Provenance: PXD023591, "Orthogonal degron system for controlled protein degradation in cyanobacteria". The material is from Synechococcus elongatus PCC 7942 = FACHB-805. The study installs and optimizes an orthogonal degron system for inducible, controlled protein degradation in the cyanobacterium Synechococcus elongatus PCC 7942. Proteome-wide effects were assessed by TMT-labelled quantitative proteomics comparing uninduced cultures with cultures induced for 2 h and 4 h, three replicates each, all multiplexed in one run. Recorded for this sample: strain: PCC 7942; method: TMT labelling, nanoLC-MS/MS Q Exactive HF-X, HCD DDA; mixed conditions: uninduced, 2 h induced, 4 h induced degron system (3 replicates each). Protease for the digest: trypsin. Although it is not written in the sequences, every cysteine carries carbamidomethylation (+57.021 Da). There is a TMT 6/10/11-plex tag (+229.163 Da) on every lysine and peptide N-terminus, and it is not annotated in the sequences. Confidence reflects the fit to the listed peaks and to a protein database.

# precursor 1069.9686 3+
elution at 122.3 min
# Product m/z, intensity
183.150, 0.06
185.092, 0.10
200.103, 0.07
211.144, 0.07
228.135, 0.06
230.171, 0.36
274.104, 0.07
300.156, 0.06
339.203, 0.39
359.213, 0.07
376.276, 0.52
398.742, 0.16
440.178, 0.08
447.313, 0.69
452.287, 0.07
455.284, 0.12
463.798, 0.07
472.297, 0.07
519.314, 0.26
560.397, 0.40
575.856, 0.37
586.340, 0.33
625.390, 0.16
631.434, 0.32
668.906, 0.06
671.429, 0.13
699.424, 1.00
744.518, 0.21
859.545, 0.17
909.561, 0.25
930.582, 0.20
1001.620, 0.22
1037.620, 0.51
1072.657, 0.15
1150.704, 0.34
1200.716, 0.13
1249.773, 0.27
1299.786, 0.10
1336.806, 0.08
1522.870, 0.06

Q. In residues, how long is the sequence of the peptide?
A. 27 residues long.

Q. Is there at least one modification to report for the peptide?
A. No modifications to list.

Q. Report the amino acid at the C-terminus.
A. K = lysine.

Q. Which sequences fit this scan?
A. ELNLPLQIVSGETTALVQAAADLAIAK
Probability: 90%
Runners-up: none in contention

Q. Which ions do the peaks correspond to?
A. 376.276 is y1, 447.313 is y2, 560.397 is y3, 631.434 is y4, 744.518 is y5, 859.545 is y6, 930.582 is y7, 1001.620 is y8, 1072.657 is y9, 1200.716 is y10, 1299.786 is y11, 359.213 is b1, 472.297 is b2, 586.340 is b3, 699.424 is b4, 909.561 is b6, 1037.620 is b7, 1150.704 is b8, 1249.773 is b9, 1336.806 is b10, 1522.870 is b12, 671.429 is a4, 183.150 is internal-LP-CO, 200.103 is internal-QA, 211.144 is internal-LP, 228.135 is internal-LN, 274.104 is internal-SGE, 300.156 is internal-ADL, 339.203 is internal-PLQ, 452.287 is internal-LPLQ, 230.171 is intact tag

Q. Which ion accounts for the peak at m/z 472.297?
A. The peak at m/z 472.297 is b2: the first 2 residues (EL), charge 1+.